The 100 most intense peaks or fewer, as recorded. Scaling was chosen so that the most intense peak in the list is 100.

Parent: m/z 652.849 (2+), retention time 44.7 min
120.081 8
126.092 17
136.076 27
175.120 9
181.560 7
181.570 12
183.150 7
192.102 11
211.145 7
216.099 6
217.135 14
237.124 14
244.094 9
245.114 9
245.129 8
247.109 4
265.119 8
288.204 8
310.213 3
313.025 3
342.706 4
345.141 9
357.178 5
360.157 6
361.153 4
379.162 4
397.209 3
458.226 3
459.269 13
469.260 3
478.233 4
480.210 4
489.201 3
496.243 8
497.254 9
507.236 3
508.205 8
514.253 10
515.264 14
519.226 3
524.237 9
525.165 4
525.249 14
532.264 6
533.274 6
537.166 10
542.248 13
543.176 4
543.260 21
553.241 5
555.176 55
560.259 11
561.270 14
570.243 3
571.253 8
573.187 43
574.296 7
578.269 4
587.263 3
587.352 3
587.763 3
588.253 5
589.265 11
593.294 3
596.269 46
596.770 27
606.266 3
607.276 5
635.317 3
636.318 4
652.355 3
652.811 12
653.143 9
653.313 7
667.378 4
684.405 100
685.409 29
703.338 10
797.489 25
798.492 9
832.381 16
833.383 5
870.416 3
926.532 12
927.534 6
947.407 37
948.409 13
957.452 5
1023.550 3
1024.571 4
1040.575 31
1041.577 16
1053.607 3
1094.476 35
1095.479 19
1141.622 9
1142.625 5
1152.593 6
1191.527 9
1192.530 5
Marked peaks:
* 175.120 = y1
* 288.204 = y2
* 587.352 = y4
* 684.405 = y5
* 342.706 = y5++
* 797.489 = y6
* 926.532 = y7
* 1040.575 = y8
* 1141.622 = y9
* 265.119 = b2
* 379.162 = b3
* 508.205 = b4
* 667.378 = y5-NH3
* 1023.550 = y8-NH3
* 247.109 = b2-H2O
* 361.153 = b3-H2O
* 237.124 = a2
* 480.210 = a4
* 345.141 = internal TNE
* 357.178 = internal NEL
* 397.209 = internal PK(ac)E
* 458.226 = internal TNEL
* 126.092 = immonium K(ac)-NH3
* 136.076 = immonium Y
* 685.409 = y5 M+1
* 798.492 = y6 M+1
* 927.534 = y7 M+1
* 1041.577 = y8 M+1
* 1142.625 = y9 M+1
Sequence: YTNELPK(ac)ELR - 0.99
Modified residues: acetylation on K7 | Molecular formula: C58H93N15O19 | Backbone bonds with an ion: 8 of 9 | Precursor neutral mass: 1303.683 Da | Stretches of unproven order: K7-E8
Looks chimeric with: LPFDEEDGNIR/2 at m/z 652.81, with b2 211.145, y4 459.269, y5 574.296, y6 703.338, y7 832.381, y8 947.407, y9 1094.476, y10 1191.527

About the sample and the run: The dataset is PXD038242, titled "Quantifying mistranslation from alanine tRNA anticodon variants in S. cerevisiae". The sample is from Saccharomyces cerevisiae. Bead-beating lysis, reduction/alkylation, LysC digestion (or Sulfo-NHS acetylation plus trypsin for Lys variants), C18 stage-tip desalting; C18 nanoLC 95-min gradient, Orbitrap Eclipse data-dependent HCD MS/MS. Recorded for this sample: material: cells; medium: medium lacking leucine and uracil. The proteins underwent trypsin digestion. For these measurements the instrument was Orbitrap Eclipse and fragmentation was done by HCD.